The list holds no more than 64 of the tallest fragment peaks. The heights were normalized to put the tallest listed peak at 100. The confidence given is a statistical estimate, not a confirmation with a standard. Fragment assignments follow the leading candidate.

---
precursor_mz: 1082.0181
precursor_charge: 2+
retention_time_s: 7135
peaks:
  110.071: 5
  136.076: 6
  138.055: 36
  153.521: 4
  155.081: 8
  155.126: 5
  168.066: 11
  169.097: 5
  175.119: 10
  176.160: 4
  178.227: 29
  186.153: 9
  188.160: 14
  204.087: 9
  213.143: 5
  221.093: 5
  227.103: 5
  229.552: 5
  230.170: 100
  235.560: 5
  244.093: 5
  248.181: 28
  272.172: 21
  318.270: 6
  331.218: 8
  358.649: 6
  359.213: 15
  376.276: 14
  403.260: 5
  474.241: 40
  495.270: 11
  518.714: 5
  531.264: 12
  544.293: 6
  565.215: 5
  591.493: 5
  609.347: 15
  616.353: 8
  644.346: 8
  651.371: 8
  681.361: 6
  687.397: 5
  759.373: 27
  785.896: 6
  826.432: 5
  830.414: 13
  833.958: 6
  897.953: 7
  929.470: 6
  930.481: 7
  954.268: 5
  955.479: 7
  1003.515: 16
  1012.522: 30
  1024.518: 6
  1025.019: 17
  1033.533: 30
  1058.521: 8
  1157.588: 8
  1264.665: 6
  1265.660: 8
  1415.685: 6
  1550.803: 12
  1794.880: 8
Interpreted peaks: cleaved tag (230.170), b2 (474.241), b5 (759.373), y2 (272.172), b1 (359.213), b6 (830.414), b3 (531.264), y5-H3PO4 (495.270), y1 (175.119), b9 (1157.588), a1 (331.218), a4 (616.353), y6-H3PO4 (651.371), b8 (1058.521), b4 (644.346), b7 iso1 (930.481), b7 (929.470), b13^2 (785.896)
Peptide call: [TMT6plex]-EDGIDAVEVAADRPGS[Phospho]PR
Posterior probability: 0.99
Molecular formula: C84[13C]4H145N25[15N]O35P; Error: +0.4 ppm; Matched intensity: 41%; Cleavages seen: 12 of 17; From protein: Splicing regulator SDE2 (Sde2, Q8K1J5); Order taken from the database: A10-R13, P14-S16

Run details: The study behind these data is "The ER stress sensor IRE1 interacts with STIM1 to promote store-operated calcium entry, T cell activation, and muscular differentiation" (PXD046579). Sampled organism(s): Mus musculus. Sample conditions: strain: mouse embryonic fibroblasts; material: cells; medium: 25 mM glucose medium; extract: Fe-NTA phosphopeptide enrichment; mixed genotypes: IRE1 knockout and IRE1 knockout with IRE1-HA re-expression. Protein cleavage by trypsin. Mass spectrometer: Orbitrap Fusion Lumos. Fragmentation method: HCD.